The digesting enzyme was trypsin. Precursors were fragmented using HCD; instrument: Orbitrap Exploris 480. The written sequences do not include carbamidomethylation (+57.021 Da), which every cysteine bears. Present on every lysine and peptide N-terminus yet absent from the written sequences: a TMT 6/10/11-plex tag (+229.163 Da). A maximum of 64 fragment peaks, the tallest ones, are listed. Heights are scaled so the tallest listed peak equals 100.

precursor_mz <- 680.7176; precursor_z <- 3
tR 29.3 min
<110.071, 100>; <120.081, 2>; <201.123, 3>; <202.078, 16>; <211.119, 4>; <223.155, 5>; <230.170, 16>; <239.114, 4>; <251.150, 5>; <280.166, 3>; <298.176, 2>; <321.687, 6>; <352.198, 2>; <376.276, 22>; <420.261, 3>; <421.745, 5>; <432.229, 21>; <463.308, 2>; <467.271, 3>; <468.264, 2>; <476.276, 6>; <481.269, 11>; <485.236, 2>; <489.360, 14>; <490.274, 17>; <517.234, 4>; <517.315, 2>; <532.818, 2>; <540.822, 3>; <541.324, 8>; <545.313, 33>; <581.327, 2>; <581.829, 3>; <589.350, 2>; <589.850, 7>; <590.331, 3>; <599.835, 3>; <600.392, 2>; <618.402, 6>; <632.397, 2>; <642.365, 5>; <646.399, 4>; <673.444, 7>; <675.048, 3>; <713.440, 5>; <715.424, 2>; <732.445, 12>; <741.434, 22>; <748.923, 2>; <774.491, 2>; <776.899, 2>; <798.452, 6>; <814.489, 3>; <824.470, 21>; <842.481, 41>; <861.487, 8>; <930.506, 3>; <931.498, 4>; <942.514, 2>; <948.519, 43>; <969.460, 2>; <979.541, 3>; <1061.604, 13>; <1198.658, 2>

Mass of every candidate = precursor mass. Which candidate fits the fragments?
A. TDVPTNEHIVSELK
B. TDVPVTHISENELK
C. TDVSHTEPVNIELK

Answer: B

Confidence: near certain, 99%
Annotation: imm H (110.071); int. VT (201.123); int. TH-CO (211.119); int. HI-CO (223.155); cleaved tag (230.170); int. TH (239.114); int. HI (251.150); int. PVT-H2O (280.166); int. PVT (298.176); int. THI (352.198); y1 (376.276); b7-H2O++ (481.269); y2 (489.360); b7++ (490.274); a3 (517.315); b3 (545.313); b9-H2O++ (581.327); b9-H2O++ isotope (581.829); b9++ (590.331); y8++ (599.835); y3-H2O (600.392); y3 (618.402); b4 (642.365); precursor-NH3+++ (675.048); a5 (713.440); y4-NH3 (715.424); y4 (732.445); b5 (741.434); a6 (814.489); b6-H2O (824.470); b6 (842.481); y5 (861.487); y6-H2O (930.506); y6-NH3 (931.498); y6 (948.519); b7 (979.541); y7 (1061.604); y8 (1198.658)